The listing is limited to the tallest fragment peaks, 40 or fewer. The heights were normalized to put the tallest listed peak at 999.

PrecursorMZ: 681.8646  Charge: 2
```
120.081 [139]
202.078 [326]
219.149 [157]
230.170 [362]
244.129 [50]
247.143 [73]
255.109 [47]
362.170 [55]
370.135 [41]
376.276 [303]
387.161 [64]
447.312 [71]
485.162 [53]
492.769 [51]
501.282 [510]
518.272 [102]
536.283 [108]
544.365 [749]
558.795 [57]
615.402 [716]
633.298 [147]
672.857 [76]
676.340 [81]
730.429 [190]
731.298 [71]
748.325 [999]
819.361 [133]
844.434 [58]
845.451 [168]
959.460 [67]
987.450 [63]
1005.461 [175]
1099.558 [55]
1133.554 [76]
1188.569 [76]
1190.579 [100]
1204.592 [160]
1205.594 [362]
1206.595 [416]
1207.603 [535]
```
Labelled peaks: 120.081 -> immonium F, 219.149 -> a2, 230.170 -> intact tag, 247.143 -> b2, 362.170 -> b3, 376.276 -> y1, 387.161 -> int. DRD, 447.312 -> y2, 492.769 -> y7-NH3 2+, 501.282 -> y7 2+, 518.272 -> b4, 544.365 -> y3, 558.795 -> y8 2+, 615.402 -> y4, 633.298 -> b5, 672.857 -> precursor-H2O 2+, 730.429 -> y5, 731.298 -> b6-NH3, 748.325 -> b6, 819.361 -> b7, 845.451 -> y6, 959.460 -> a9, 987.450 -> b9, 1099.558 -> y8-NH3
Rank 1: VFDRDDAPAK[TMT6plex]
Confidence: 99%
Alternatives: nothing close
Elemental formula: C57[13C]4H96N15[15N]O19 | Backbone bonds with an ion: 8 of 9 | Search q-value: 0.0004 | Neutral mass: 1361.715 Da | Order not fixed by the main ion series: V1-F2

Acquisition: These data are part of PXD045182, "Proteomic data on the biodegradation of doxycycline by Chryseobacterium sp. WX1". Species of origin: Chryseobacterium sp. P567. Sample details: strain: WX1; material: cells; time: 24 h; medium: doxycycline degradation medium. Enzyme used for proteolysis: trypsin. The spectra come from Orbitrap Exploris 480, and fragmentation was by HCD.